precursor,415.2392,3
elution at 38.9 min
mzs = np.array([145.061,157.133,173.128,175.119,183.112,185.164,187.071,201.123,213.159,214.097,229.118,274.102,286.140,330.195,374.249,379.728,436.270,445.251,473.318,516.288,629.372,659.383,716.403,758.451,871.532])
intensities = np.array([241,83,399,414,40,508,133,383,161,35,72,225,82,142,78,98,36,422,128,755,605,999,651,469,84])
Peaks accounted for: 175.119 is y1 | 374.249 is y3 | 473.318 is y4 | 659.383 is y6 | 330.195 is y6++ | 758.451 is y7 | 379.728 is y7++ | 871.532 is y8 | 436.270 is y8++ | 145.061 is b2 | 274.102 is b3 | 185.164 is int(VL-CO) | 187.071 is int(GE) | 201.123 is int(EV-CO) | 213.159 is int(VL) | 229.118 is int(EV) | 286.140 is int(GEV)
Possible identities:
- SGEVLVGEVAKR	high
Mods: none; Calculated mass: 1242.6932 Da; Explained intensity: 59%; Bond coverage: 8 of 11; Precursor neutral mass: 1242.696 Da; Order not shown by the fragments: S1-G2, G7-E8, A10-K11

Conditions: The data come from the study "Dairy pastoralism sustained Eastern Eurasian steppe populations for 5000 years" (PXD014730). Recorded for this sample: organism: Homo sapiens (ancient); material: dental calculus; extract: demineralized, SP3 protein extraction. Cleavage enzyme: trypsin. Spectra from Q Exactive.